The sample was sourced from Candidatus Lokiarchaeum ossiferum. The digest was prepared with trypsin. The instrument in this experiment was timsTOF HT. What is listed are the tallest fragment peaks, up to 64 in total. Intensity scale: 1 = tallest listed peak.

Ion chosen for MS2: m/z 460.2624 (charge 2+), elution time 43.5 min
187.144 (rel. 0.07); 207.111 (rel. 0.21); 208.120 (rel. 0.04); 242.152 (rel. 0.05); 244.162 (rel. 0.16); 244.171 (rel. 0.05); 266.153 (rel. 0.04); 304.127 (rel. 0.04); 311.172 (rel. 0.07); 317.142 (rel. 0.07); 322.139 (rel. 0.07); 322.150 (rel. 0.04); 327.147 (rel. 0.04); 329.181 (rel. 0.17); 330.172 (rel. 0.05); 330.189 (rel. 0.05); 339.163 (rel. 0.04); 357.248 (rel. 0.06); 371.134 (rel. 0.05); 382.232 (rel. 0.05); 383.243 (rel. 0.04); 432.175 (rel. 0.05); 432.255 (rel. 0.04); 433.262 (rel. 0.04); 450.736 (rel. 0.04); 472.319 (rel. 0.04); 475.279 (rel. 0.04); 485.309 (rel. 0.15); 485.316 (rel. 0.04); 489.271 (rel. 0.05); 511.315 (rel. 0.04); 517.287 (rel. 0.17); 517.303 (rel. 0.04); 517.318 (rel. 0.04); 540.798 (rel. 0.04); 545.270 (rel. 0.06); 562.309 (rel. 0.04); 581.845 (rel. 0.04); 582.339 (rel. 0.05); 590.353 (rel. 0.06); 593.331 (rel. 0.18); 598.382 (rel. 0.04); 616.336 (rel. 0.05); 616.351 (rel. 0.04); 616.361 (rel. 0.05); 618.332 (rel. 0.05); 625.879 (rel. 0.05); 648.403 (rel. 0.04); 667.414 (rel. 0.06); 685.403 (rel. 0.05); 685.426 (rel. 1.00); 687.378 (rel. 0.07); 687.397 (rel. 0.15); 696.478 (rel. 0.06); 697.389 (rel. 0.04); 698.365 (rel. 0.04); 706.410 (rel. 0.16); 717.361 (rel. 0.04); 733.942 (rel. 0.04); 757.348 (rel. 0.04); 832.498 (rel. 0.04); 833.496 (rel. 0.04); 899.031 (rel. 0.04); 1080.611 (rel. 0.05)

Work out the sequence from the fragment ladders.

In neutral form, the 2+ precursor at m/z 460.2624 has a mass of 918.510 Da.

The y-ion series, read from the C-terminus, with a start of 19.018 (water plus a proton):
y2 244.162: +225.144 = a gap consistent with K + P
y3 357.248: +113.086 = L/I
y4 485.309: +128.061 = Q
y5 598.382: +113.073 = L/I
y6 685.426: +87.044 = S
y7 832.498: +147.072 = F
Subtracting the last y ion from MH+: 87.02 = S

Combined: SFSLQL[225.144 Da]. These steps give only the mass of each gap. I and L are not distinguished.

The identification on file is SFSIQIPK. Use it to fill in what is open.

Gap 225.144 -> PK (225.148)
Its calculated mass is 918.517 Da, and the precursor gives 918.510.

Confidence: 0.99
Assigned peaks: 244.162 [y2]; 357.248 [y3]; 485.309 [y4]; 598.382 [y5]; 685.426 [y6]; 832.498 [y7]; 322.139 [b3]; 667.414 [y6-H2O]; 304.127 [b3-H2O]; 545.270 [b5-H2O]; 207.111 [a2]; 311.172 [SIQ-H2O internal]; 329.181 [SIQ internal]; 833.496 [y7 isotope]